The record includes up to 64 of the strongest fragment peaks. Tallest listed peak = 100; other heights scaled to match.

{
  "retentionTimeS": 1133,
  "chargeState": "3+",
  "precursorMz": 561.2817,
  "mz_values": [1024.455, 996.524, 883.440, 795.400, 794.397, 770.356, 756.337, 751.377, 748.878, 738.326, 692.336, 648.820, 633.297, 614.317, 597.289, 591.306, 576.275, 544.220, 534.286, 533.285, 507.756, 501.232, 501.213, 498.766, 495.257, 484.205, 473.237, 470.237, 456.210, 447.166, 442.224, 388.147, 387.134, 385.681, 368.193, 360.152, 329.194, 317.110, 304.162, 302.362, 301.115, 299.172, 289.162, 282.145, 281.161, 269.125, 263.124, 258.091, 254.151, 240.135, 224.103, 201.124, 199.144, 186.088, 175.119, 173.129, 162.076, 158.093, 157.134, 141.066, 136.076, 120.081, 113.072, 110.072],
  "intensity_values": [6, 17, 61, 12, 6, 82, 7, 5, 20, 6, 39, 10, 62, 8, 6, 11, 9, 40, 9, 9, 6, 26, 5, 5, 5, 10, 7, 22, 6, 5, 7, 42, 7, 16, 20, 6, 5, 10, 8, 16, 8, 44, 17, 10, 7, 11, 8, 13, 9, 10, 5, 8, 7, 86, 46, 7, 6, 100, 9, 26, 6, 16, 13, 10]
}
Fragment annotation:
110.072	imm(H)
158.093	a(2)
173.129	internal IS-CO
175.119	y(1)
186.088	b(2)
201.124	internal IS
281.161	b(3)-H2O
282.145	b(3)-NH3
289.162	y(2)
299.172	b(3)
301.115	internal DNA
317.110	internal SDN
368.193	b(4)-H2O
385.681	y(7)++
388.147	internal SDNA
442.224	y(8)++
473.237	a(5)
484.205	b(5)-NH3
498.766	y(9)++
501.232	b(5)
534.286	y(10)++
576.275	y(5)
591.306	y(11)++
633.297	y(6)
648.820	y(12)++
692.336	y(13)++
748.878	y(14)++
770.356	y(7)
883.440	y(8)
996.524	y(9)
Possible identities:
  NAISDNAIIHGSAQ[Deamidated]NR (90%)
  NAISDNAIIHGSAQN[Deamidated]R (5%)
Same sequence; the site is what is uncertain.
Mods: deamidation on Q14
Monoisotopic mass: 1680.8180 Da
Precursor error: +3.2 ppm
Order not shown by the fragments: N1-A2, S12-Q14

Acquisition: The sample comes from Legionella pneumophila. The digesting enzyme was trypsin. Acquisition: HCD on Q Exactive.